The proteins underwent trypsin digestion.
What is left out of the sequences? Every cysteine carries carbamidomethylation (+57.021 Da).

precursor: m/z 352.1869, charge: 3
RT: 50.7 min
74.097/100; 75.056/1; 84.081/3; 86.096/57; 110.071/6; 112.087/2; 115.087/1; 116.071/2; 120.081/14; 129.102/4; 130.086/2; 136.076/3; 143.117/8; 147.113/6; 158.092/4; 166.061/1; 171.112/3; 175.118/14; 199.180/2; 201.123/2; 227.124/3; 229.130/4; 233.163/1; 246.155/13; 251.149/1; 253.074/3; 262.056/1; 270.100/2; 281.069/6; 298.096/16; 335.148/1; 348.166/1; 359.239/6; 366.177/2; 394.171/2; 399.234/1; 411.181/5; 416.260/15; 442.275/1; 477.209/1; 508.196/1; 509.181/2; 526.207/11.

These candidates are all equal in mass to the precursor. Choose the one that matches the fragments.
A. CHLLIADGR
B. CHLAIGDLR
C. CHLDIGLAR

Answer: C (CHLDIGLAR).

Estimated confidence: 99%
Peak annotations:
  86.096 Imm-L/I
  110.071 Imm-H
  112.087 Imm-R-NH3
  143.117 internal IG-CO
  158.092 y1-NH3
  171.112 internal IG
  175.118 y1
  229.130 y2-NH3
  246.155 y2
  251.149 internal HL
  270.100 a2
  298.096 b2
  359.239 y3
  366.177 internal HLD
  399.234 y4-NH3
  411.181 b3
  416.260 y4
  508.196 b4-H2O
  526.207 b4